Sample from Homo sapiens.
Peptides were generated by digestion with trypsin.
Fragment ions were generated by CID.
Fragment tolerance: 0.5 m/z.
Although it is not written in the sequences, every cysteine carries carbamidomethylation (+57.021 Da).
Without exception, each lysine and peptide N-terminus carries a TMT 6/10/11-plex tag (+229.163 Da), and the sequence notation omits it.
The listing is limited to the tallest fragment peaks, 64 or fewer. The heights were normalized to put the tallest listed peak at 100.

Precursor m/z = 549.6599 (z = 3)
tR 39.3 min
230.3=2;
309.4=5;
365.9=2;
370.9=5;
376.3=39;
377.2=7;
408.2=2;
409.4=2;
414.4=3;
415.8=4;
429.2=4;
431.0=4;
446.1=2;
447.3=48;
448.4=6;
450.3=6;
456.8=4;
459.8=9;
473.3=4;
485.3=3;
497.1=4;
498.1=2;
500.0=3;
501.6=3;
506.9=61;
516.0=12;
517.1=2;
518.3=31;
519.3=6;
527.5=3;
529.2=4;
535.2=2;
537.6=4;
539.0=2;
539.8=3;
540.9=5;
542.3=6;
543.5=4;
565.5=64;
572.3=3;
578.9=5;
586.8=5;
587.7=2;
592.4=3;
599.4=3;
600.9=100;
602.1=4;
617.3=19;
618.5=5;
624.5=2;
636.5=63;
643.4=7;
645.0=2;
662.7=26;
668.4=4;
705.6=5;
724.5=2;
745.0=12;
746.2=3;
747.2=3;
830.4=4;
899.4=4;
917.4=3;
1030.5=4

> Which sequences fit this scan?
QNGMGLSIVAAK
Posterior probability: 99%

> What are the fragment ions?
- 376.3: y(1)
- 377.2: y(1) 13C
- 447.3: y(2)
- 448.4: y(2) 13C
- 506.9: b(8)-H2O++
- 516.0: b(8)++
- 518.3: y(3)
- 519.3: y(3) 13C
- 529.2: b(3)
- 565.5: b(9)++
- 600.9: b(10)++
- 617.3: y(4)
- 618.5: y(4) 13C
- 636.5: b(11)++
- 830.4: b(6)
- 917.4: b(7)
- 1030.5: b(8)